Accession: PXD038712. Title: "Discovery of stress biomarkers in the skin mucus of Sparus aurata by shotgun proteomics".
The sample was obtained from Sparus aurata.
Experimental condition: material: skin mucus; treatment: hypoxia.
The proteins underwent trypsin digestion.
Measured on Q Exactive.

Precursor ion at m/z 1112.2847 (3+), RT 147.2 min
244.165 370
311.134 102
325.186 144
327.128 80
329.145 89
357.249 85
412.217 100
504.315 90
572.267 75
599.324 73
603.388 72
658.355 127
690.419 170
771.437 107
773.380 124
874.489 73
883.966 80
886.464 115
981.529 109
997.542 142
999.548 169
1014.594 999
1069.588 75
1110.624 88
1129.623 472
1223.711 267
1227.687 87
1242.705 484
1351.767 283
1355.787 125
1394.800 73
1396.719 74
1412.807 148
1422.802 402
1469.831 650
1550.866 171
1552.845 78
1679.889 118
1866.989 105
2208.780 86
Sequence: GLIDGTNGLRLLQAQESVGGILDPNLSVFLPK (very high, 99%)
Mods: none
Theoretical neutral mass: 3333.8296 Da
Matched intensity: 83%
Cleavages seen: 19 of 31
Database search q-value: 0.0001
Organism: Sparus aurata
Peak assignments:
- 244.165: y2
- 357.249: y3
- 504.315: y4
- 603.388: y5
- 690.419: y6
- 1014.594: y9
- 1129.623: y10
- 1242.705: y11
- 1355.787: y12
- 1412.807: y13
- 1469.831: y14
- 997.542: b10
- 1110.624: b11
- 1223.711: b12
- 1351.767: b13
- 1422.802: b14
- 1550.866: b15
- 1679.889: b16
- 883.966: b17^2
- 1394.800: y13-H2O
- 981.529: b20-H2O^2
- 311.134: int(AQE-H2O)
- 325.186: int(PNL)
- 327.128: int(DPN)
- 329.145: int(AQE)
- 412.217: int(PNLS)
- 658.355: int(PNLSVF)